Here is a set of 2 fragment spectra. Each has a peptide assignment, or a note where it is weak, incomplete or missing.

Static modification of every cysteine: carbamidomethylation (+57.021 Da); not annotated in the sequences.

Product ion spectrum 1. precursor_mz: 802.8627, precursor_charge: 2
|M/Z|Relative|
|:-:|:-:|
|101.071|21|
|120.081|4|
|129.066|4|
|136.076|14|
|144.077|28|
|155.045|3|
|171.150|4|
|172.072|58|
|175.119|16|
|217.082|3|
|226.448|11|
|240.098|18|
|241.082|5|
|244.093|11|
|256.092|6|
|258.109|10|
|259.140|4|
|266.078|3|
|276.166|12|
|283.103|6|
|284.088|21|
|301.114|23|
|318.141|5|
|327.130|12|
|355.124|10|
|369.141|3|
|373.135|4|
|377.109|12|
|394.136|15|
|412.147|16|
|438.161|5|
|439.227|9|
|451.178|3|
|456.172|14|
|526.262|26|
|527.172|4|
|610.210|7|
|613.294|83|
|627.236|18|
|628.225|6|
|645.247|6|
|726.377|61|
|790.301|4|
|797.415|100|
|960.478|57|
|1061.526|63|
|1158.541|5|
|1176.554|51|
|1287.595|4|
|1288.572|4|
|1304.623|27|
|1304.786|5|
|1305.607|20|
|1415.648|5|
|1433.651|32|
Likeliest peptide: (+43.01)-QEQDTYALSSYTR
Posterior probability: 35%
Fragment ions: {"797.415": "y7", "613.294": "y5", "1061.526": "y9", "726.377": "y6", "172.072": "b1", "960.478": "y8", "1176.554": "y10", "1433.651": "y12", "144.077": "a1", "526.262": "y4", "301.114": "b2", "284.088": "b2-NH3", "101.071": "immonium Q", "627.236": "b5-H2O", "240.098": "internal EQ-H2O", "412.147": "b3-NH3", "175.119": "y1", "136.076": "immonium Y", "276.166": "y2", "244.093": "internal QD", "258.109": "internal EQ", "355.124": "internal EQD-H2O", "439.227": "y3", "645.247": "b5", "628.225": "b5-NH3", "283.103": "b2-H2O", "1415.648": "y12-H2O", "1158.541": "y10-H2O", "1287.595": "y11-NH3", "790.301": "b6-H2O", "259.140": "y2-NH3", "527.172": "b4-NH3", "373.135": "internal EQD", "217.082": "internal DT"}

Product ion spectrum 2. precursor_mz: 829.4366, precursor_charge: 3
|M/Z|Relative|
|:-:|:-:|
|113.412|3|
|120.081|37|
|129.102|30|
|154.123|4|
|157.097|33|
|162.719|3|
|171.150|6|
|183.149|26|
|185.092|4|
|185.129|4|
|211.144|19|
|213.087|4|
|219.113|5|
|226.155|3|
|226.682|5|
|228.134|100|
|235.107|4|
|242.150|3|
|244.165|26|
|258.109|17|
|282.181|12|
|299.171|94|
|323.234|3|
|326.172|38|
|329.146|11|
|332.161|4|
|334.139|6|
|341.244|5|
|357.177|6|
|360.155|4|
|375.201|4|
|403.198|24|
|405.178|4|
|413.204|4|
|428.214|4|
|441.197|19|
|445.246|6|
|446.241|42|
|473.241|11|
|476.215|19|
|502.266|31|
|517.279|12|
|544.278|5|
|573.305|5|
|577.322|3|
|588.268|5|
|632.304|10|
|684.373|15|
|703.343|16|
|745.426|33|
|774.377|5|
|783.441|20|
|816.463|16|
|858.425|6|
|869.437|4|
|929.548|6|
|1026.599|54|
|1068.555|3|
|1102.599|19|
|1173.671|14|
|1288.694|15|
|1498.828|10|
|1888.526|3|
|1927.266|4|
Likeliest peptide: (+43.01)-IAAFADAAVDPIDFPLAPAYAVPK
Posterior probability: 90%
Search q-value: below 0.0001 | Residues whose order the peaks leave open: V9-D10, P11-I12, P18-V22, P23-K24
Fragment ions: {"228.134": "b2", "299.171": "b3", "1026.599": "y10", "446.241": "b4", "326.172": "internal DPI", "120.081": "immonium F", "745.426": "y7", "157.097": "b1", "502.266": "internal PAYAV", "129.102": "a1", "183.149": "internal PI-CO", "244.165": "y2", "403.198": "internal APAY", "441.197": "internal DPID", "211.144": "internal PI", "258.109": "internal ADA", "816.463": "y8", "703.343": "b7", "1288.694": "y12", "1173.671": "y11", "282.181": "internal PLA", "517.279": "b5", "329.146": "internal ADAA", "473.241": "internal PIDF", "632.304": "b6", "1498.828": "y14", "334.139": "internal FAD", "929.548": "y9", "357.177": "internal DAAV", "774.377": "b8", "219.113": "internal AF", "185.129": "internal LA", "235.107": "internal AY", "405.178": "internal AFAD", "185.092": "internal DP-CO", "213.087": "internal DP", "360.155": "internal DFP", "332.161": "internal PAY", "226.155": "y2-H2O", "242.150": "internal AAV"}

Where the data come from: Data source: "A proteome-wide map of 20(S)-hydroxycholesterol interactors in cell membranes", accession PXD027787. The sample was prepared from Mus musculus. Conditions of this sample: strain: NIH3T3; material: cell lysate; extract: biotinylated 20(S)-hydroxycholesterol probe pulldown. Peptides were generated by digestion with trypsin. Fragmentation | HCD.